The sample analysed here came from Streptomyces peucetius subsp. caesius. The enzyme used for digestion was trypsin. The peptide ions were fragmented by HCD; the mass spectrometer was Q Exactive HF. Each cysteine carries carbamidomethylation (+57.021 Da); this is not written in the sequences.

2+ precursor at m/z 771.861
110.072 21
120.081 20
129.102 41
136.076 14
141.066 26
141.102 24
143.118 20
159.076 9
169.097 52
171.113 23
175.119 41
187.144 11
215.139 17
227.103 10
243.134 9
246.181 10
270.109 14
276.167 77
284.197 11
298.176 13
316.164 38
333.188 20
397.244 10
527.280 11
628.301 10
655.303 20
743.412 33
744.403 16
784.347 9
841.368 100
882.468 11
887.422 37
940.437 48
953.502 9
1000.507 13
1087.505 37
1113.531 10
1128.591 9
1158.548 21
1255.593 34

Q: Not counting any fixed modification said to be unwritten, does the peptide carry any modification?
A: No.

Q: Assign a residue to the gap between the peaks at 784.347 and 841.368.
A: The difference is 57.021, which corresponds to glycine (G), residue mass 57.021.

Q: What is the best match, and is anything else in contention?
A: {"GTEPAFVGEYTDTR": "secure"}

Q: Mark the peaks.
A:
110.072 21 none
120.081 20 immonium F
129.102 41 none
136.076 14 immonium Y
141.066 26 b2-18
141.102 24 internal-PA-28
143.118 20 none
159.076 9 b2
169.097 52 internal-PA
171.113 23 none
175.119 41 y1
187.144 11 none
215.139 17 none
227.103 10 internal-EP
243.134 9 none
246.181 10 none
270.109 14 b3-18
276.167 77 y2
284.197 11 none
298.176 13 none
316.164 38 internal-PAF
333.188 20 none
397.244 10 none
527.280 11 none
628.301 10 y11(2+)
655.303 20 y5
743.412 33 none
744.403 16 none
784.347 9 y6
841.368 100 y7
882.468 11 none
887.422 37 none
940.437 48 y8
953.502 9 none
1000.507 13 none
1087.505 37 y9
1113.531 10 none
1128.591 9 none
1158.548 21 y10
1255.593 34 y11